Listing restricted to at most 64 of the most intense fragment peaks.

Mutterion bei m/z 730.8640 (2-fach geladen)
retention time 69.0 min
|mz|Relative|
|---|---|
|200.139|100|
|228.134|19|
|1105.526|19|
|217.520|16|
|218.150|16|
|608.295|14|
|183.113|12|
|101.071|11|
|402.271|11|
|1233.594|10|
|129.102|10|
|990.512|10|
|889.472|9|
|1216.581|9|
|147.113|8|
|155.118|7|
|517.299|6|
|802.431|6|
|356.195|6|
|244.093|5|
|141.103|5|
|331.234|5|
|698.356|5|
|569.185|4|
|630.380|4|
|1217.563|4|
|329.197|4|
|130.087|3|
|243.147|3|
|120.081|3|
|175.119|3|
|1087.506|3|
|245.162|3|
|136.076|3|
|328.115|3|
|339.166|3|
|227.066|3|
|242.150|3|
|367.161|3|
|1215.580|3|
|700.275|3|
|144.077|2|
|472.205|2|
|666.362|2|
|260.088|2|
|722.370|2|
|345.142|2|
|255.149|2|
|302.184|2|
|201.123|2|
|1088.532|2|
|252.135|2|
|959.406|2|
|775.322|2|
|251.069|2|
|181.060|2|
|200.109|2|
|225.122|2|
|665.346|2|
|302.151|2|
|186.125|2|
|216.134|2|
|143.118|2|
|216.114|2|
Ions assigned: y1+ at 147.113, y2+ at 218.150, y3+ at 331.234, y4+ at 402.271, y5+ at 517.299, y6+ at 630.380, y7+ at 802.431, y8+ at 889.472, y9+ at 990.512, y10+ at 1105.526, y11+ at 1233.594, b2+ at 228.134, b3+ at 356.195, y1-H2O+ at 129.102, y1-NH3+ at 130.087, y2-NH3+ at 201.123, y11-H2O+ at 1215.580, y11-NH3+ at 1216.581, y11-H2O++ at 608.295, b3-NH3+ at 339.166, a2+ at 200.139, int(IQ) at 242.150, int(QD) at 244.093, int(SD[+57.0215]) at 260.088, int(QDT) at 345.142, int(D[+57.0215]LDA) at 472.205, imm. Q at 101.071
Best match: NIQDTSD[+57.0215]LDAIAK
Assignment confidence: 90%
Modified residues: carbamidomethylation on D7; Molecular formula: C60H101N17O25; Explained intensity: 71%; Bond coverage: 11 of 12; Organism: Homo sapiens; Precursor neutral mass: 1459.713 Da; Order taken from the database: N1-I2

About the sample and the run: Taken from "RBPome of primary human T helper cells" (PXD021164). Organism of origin: Homo sapiens. The sample: material: CD4+ T helper cells (TH0 culture); treatment: UV crosslinking; extract: oligo-dT RNA interactome capture eluate, RNase treated. Digested with trypsin. How were the spectra acquired? On Q Exactive HF, using HCD.